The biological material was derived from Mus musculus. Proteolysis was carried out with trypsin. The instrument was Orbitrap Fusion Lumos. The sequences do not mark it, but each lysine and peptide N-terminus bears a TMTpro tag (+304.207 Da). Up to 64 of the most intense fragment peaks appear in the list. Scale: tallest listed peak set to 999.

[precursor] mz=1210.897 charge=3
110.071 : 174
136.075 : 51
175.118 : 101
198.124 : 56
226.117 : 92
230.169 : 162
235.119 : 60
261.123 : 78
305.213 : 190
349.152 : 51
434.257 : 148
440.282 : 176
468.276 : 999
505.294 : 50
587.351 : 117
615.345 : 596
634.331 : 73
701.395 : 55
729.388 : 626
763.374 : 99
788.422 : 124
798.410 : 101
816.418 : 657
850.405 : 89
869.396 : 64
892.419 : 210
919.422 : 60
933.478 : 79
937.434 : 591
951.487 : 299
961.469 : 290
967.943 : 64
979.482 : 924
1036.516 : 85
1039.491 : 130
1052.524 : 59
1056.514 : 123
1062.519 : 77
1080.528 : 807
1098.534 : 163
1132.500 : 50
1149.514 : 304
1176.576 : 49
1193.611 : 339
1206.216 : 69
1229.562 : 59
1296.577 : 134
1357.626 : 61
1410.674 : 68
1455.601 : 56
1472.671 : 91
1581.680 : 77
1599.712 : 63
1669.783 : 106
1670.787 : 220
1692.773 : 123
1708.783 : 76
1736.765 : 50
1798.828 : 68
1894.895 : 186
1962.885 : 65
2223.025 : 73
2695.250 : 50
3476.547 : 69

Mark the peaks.
- y(1)+, 175.12
- y(3)++, 226.12
- y(8)+, 850.41
- y(9)+, 937.43
- y(11)+, 1149.51
- y(12)+, 1296.58
- y(15)+, 1669.78
- y(17)+, 1894.90
- b(1)+, 434.26
- b(2)+, 505.29
- b(3)+, 634.33
- b(4)+, 763.37
- b(5)+, 892.42
- b(6)+, 1039.49
- b(7)+, 1229.56
- b(8)+, 1357.63
- b(10)+, 1599.71
- b(11)+, 1736.77
- y(4)-NH3++, 261.12
- y(9)-H2O+, 919.42
- y(11)-NH3+, 1132.50
- a(11)+, 1708.78
- immonium H, 110.07
- immonium Y, 136.08
- intact tag, 305.21

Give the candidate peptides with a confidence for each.
EAEEEFW(+3.99)QNQHPQPYIFPDSPGGTSFER
Probability: 90%